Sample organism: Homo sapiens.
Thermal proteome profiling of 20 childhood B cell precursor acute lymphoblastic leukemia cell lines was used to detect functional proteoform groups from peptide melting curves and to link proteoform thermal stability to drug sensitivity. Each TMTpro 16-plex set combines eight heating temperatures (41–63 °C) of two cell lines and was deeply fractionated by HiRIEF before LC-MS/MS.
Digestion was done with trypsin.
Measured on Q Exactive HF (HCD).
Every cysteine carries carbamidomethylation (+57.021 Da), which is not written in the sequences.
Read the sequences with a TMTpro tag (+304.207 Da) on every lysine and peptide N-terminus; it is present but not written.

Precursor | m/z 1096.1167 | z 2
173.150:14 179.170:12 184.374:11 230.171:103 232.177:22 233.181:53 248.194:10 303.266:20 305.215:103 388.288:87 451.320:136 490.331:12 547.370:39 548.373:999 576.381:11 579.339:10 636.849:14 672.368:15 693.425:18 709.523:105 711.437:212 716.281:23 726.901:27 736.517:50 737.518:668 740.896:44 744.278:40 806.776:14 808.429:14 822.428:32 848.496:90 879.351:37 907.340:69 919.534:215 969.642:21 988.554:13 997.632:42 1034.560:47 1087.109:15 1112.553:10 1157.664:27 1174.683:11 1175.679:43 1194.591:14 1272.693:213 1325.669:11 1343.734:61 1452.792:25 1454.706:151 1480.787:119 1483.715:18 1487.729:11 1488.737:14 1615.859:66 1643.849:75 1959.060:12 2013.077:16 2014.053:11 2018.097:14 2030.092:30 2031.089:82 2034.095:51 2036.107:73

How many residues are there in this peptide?
It has 10 residues.

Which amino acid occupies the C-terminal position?
Lysine, symbol K.

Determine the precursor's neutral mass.
The m/z less the proton mass (1.00728), all multiplied by 2, is 2190.219 Da.

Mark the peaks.
y1+	451.320
y2+	548.373
y3+	711.437
y4+	848.496
y5+	919.534
y6+	1034.560
y7+	1194.591
y9+	1454.706
b1+	737.518
b3+	997.632
b4+	1157.664
b5+	1272.693
b5++	636.849
b6+	1343.734
b6++	672.368
b7+	1480.787
b7++	740.896
b8+	1643.849
b8++	822.428
y3-H2O+	693.425
a1+	709.523
a3+	969.642
a7+	1452.792
a8+	1615.859
prec-H2O++	1087.109
int PYCN(deam)AH	744.278
cleaved tag	305.215

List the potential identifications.
KPYCN(deam)AHYPK - 0.99

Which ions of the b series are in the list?
b1, b3, b4, b5, b6, b7 and b8.

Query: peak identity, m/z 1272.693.
At m/z 1272.693: b5+, corresponding to the first 5 residues (KPYCN), charge 1+.

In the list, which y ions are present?
y1, y2, y3, y4, y5, y6, y7 and y9.

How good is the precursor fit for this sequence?
Theoretical m/z 1096.1111; mass error +5.1 ppm.